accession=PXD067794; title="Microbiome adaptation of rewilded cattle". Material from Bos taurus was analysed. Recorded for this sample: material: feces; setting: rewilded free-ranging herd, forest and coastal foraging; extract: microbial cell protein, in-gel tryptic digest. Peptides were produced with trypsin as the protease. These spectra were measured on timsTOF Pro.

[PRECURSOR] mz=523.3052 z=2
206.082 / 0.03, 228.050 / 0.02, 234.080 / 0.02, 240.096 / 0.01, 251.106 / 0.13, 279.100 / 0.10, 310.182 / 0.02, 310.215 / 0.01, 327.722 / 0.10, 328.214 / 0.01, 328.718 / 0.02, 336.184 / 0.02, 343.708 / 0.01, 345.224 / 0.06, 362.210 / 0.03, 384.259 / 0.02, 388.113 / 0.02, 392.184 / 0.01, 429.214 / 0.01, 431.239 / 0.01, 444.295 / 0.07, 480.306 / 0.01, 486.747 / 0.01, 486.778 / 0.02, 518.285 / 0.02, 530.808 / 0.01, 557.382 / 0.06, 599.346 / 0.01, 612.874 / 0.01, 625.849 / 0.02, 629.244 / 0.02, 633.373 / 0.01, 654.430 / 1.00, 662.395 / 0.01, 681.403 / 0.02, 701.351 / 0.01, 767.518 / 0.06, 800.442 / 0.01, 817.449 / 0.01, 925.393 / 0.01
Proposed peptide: DYLPLVLGR
P(correct): 0.99
Molecular formula: C49H80N12O13 | Theoretical neutral mass: 1044.5968 Da | Mass error: -0.9 ppm | Matched intensity: 77% | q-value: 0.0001 | Source protein: Myeloperoxidase (MPO, A6QPT4) | Protein's organism: Bos taurus | Measured neutral mass: 1044.596 Da | Residues the ladder does not order: D1-Y2, L7-R9
Assigned peaks:
206.082 / 0.03 <unassigned>, 228.050 / 0.02 <unassigned>, 234.080 / 0.02 <unassigned>, 240.096 / 0.01 <unassigned>, 251.106 / 0.13 <a2>, 279.100 / 0.10 <b2>, 310.182 / 0.02 <unassigned>, 310.215 / 0.01 <internal PLV>, 327.722 / 0.10 <y6^2+>, 328.214 / 0.01 <unassigned>, 328.718 / 0.02 <unassigned>, 336.184 / 0.02 <unassigned>, 343.708 / 0.01 <unassigned>, 345.224 / 0.06 <y3>, 362.210 / 0.03 <unassigned>, 384.259 / 0.02 <y7^2+>, 388.113 / 0.02 <unassigned>, 392.184 / 0.01 <b3>, 429.214 / 0.01 <unassigned>, 431.239 / 0.01 <unassigned>, 444.295 / 0.07 <y4>, 480.306 / 0.01 <unassigned>, 486.747 / 0.01 <unassigned>, 486.778 / 0.02 <unassigned>, 518.285 / 0.02 <unassigned>, 530.808 / 0.01 <unassigned>, 557.382 / 0.06 <y5>, 599.346 / 0.01 <unassigned>, 612.874 / 0.01 <unassigned>, 625.849 / 0.02 <unassigned>, 629.244 / 0.02 <unassigned>, 633.373 / 0.01 <unassigned>, 654.430 / 1.00 <y6>, 662.395 / 0.01 <unassigned>, 681.403 / 0.02 <unassigned>, 701.351 / 0.01 <unassigned>, 767.518 / 0.06 <y7>, 800.442 / 0.01 <unassigned>, 817.449 / 0.01 <unassigned>, 925.393 / 0.01 <unassigned>